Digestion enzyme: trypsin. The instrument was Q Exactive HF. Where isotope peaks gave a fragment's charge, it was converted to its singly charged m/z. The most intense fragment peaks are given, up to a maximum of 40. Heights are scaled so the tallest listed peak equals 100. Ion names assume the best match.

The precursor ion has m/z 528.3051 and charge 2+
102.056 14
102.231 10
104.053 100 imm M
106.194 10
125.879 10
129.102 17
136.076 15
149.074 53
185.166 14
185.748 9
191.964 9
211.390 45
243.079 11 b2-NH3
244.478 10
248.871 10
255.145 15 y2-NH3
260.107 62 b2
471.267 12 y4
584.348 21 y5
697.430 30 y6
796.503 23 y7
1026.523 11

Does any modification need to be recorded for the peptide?
No modification to report.

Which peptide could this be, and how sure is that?
MQVILAQPR
Posterior probability: 99%

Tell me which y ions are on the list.
y4, y5, y6 and y7.

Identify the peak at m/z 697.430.
m/z 697.430, ion y6, the last 6 residues (ILAQPR), charge 1+.